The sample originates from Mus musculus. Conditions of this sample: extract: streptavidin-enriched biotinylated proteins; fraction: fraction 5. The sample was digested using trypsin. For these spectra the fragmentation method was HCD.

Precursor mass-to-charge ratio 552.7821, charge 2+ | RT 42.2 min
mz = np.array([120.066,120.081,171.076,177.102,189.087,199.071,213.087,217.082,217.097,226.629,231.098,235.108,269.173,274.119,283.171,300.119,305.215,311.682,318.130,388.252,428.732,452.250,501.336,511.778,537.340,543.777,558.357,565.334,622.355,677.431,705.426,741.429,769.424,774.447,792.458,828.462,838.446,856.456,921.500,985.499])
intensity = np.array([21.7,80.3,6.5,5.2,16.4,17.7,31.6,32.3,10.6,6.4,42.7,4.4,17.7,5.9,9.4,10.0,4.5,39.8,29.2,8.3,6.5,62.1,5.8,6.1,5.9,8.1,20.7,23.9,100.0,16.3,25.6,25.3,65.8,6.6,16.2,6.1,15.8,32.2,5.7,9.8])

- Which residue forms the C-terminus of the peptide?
  Threonine, written T.

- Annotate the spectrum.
  120.066 [y_1 +T], 452.250 [b_1 +(+304.21)-M(+15.99)], 565.334 [b_2 +I], 622.355 [b_3 +G], 769.424 [b_4 +F], 856.456 [b_5 +S], 985.499 [b_6 +E], 231.098 [y_2-H2O], 318.130 [y_3-H2O], 501.336 [b_2-CH4SO], 558.357 [b_3-CH4SO], 705.426 [b_4-CH4SO], 792.458 [b_5-CH4SO], 838.446 [b_5-H2O], 921.500 [b_6-CH4SO], 537.340 [a_2], 741.429 [a_4], 828.462 [a_5], 543.777 [precursor-H2O++], 189.087 [SE-CO internal], 199.071 [SE-H2O internal], 217.082 [SE internal], 217.097 [FS-H2O internal], 235.108 [FS internal], 120.081 [imm. F], 305.215 [intact tag]

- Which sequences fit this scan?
  1. (+304.21)-M(+15.99)IGFSET (prob. 0.99)

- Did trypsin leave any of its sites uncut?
  It has none.

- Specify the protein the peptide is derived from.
  Vesicle-fusing ATPase (Nsf, P46460), residues 573 to 579.